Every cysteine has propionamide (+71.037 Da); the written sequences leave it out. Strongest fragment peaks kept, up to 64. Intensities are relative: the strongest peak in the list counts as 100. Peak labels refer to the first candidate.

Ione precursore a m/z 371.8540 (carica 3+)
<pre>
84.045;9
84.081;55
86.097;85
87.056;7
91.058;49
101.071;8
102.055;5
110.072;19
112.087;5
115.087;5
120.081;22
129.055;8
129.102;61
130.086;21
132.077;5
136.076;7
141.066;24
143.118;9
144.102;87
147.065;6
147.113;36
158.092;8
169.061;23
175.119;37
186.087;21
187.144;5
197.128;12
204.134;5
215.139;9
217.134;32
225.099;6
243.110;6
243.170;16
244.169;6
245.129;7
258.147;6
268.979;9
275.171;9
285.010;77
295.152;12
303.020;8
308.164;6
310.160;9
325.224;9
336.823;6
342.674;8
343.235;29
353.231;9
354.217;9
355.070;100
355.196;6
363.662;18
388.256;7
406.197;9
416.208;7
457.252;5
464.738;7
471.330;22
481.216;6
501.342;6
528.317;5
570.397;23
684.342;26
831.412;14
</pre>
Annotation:
204.134 y2
275.171 y3
684.342 y8
342.674 y8^2
831.412 y9
416.208 y9^2
464.738 y10^2
310.160 y10^3
186.087 b2
258.147 y3-17
169.061 b2-17
158.092 a2
84.081 immonium K-17
87.056 immonium N
110.072 immonium H
120.081 immonium F
Possible peptides:
* ANPFGGASHAKG | 80%
Observed mass: 1112.540 Da

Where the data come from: Organism(s): Homo sapiens. Recorded for this sample: material: anti-Flag immunoprecipitate from whole-cell lysate; extract: Flag affinity pull-down, SDS-PAGE gel bands. The protease used was trypsin. Precursors were fragmented using HCD; instrument: Q Exactive HF.